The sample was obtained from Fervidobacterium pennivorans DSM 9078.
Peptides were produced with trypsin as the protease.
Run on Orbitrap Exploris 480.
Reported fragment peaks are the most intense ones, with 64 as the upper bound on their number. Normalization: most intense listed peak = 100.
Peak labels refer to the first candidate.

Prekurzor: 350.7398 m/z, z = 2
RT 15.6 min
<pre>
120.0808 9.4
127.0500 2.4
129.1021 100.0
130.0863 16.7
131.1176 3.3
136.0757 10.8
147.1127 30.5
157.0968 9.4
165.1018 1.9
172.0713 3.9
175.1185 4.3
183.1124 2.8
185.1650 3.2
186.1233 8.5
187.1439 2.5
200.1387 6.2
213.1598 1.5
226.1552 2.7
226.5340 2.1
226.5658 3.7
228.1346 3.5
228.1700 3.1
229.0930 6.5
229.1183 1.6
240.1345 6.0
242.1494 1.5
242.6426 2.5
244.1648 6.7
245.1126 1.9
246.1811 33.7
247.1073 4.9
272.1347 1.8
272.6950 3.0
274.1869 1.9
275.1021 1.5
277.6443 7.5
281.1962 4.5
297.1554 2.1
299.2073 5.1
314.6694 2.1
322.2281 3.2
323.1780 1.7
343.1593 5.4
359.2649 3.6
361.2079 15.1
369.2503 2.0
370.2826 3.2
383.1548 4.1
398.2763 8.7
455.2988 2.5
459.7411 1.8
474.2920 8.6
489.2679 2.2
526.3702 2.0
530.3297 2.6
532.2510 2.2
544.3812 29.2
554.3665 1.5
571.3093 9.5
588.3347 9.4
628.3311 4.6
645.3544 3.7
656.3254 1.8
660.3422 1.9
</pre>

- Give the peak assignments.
  m/z 147.1127: y1
m/z 246.1811: y2
m/z 359.2649: y3
m/z 544.3812: y5
m/z 272.6950: y5^2
m/z 322.2281: y6^2
m/z 157.0968: b2
m/z 455.2988: b5
m/z 554.3665: b6
m/z 130.0863: y1-NH3
m/z 228.1700: y2-H2O
m/z 129.1021: a2
m/z 186.1233: a3
m/z 526.3702: a6
m/z 185.1650: LV-CO internal
m/z 213.1598: LV internal
m/z 299.2073: GKL internal
m/z 398.2763: VGKL internal

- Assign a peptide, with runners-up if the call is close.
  {"GVGKLVK": 0.99}

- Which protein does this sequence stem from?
  3-oxoacid CoA-transferase, A subunit (Ferpe_0536, H9UAY1), residues 58 to 64.

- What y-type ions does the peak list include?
  y1, y2, y3, y5 and y6.

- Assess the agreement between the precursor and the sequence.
  By calculation the m/z is 350.7394, which means an error of +1.1 ppm.

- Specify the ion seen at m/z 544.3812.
  You are looking at y5 at m/z 544.3812, which corresponds to the last 5 residues (GKLVK), charge 1+.